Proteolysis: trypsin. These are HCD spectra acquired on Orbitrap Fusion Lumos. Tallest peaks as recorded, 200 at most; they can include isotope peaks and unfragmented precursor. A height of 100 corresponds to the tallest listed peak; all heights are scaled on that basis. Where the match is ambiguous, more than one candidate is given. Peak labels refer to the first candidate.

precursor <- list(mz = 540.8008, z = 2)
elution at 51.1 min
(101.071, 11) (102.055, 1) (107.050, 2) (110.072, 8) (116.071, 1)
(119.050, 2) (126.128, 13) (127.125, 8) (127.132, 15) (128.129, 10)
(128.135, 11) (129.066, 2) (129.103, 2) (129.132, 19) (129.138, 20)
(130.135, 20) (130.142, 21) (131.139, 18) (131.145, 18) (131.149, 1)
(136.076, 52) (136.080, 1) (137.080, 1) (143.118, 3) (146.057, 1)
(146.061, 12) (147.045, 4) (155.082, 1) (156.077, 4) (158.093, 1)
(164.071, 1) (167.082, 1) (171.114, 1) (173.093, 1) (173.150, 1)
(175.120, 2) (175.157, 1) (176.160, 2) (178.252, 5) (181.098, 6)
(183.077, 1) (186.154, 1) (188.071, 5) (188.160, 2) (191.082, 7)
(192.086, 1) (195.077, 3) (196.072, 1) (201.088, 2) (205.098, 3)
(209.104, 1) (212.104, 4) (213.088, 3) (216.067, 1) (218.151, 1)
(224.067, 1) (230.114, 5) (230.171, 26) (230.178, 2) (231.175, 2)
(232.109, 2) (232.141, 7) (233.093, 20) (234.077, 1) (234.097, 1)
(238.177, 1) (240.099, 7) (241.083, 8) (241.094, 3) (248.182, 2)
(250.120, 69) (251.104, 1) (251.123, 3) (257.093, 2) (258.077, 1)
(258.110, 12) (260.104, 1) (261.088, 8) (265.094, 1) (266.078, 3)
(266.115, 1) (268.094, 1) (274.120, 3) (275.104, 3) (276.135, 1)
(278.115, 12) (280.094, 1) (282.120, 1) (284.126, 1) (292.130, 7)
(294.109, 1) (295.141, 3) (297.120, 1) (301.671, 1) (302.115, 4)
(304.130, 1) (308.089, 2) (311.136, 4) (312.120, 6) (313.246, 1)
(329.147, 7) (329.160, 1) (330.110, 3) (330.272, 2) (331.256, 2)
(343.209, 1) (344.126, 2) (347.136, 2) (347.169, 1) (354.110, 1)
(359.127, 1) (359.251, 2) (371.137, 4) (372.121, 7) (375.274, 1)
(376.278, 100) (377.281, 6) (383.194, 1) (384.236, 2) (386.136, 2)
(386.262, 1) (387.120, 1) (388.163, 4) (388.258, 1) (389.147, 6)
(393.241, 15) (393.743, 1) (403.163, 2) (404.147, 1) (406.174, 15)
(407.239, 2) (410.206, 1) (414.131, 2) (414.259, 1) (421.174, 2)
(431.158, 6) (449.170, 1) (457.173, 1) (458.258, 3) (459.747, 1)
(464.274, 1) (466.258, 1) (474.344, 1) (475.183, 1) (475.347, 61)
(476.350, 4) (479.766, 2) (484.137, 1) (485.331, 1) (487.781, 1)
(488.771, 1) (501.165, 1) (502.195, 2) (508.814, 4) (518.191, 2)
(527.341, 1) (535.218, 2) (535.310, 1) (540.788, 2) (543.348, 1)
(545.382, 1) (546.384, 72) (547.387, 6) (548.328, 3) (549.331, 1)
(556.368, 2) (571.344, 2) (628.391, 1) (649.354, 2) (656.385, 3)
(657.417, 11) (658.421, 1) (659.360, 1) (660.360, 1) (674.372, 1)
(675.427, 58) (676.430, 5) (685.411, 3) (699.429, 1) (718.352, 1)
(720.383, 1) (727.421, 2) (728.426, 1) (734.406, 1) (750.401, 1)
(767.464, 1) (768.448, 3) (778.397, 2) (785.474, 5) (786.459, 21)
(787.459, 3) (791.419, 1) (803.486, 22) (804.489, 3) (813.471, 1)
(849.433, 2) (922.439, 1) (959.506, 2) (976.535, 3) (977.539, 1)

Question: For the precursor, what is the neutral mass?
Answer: Using (m/z − 1.00728) × 2, the mass is 1079.587 Da.

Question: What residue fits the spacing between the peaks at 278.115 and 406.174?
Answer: The interval measures 128.059 and matches glutamine (Q), residue mass 128.059.

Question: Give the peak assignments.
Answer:
101.071,imm Q
102.055,imm E
126.128,tag reporter
127.125,tag reporter
127.132,tag reporter
128.129,tag reporter
128.135,tag reporter
129.132,tag reporter
129.138,tag reporter
130.135,tag reporter
130.142,tag reporter
131.139,tag reporter
131.145,tag reporter
131.149,tag reporter
136.076,imm Y
137.080,imm Y M+1
143.118,internal AV-CO
171.114,internal AV
173.093,internal EA-CO
183.077,internal EA-H2O
201.088,internal EA
230.114,internal QE-CO
230.171,whole tag
231.175,whole tag M+1
240.099,internal QE-H2O
250.120,a2+
251.123,a2+ M+1
258.110,internal QE
260.104,b2-H2O+
261.088,b2-NH3+
278.115,b2+
292.130,internal YQ
311.136,internal QEA-H2O
329.147,internal QEA
359.251,y1-NH3+
376.278,y1+
377.281,y1+ M+1
388.163,b3-H2O+
389.147,b3-NH3+
393.241,y5-H2O++
393.743,y5-H2O++ M+1
403.163,internal YQE-H2O
406.174,b3+
421.174,internal YQE
475.347,y2+
476.350,y2+ M+1
518.191,b4-NH3+
535.218,b4+
546.384,y3+
547.387,y3+ M+1
657.417,y4-H2O+
658.421,y4-H2O+ M+1
675.427,y4+
676.430,y4+ M+1
785.474,y5-H2O+
786.459,y5-NH3+
787.459,y5-NH3+ M+1
803.486,y5+
804.489,y5+ M+1

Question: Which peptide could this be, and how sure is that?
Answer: NYQEAVK[TMT6plex] (0.98)

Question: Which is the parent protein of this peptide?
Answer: Large ribosomal subunit protein uL1 (rplA, B8G1V1), residues 7 to 13.

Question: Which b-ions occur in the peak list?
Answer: b2, b3 and b4.

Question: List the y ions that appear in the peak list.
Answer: y1, y2, y3, y4 and y5.

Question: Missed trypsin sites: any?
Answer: It has none.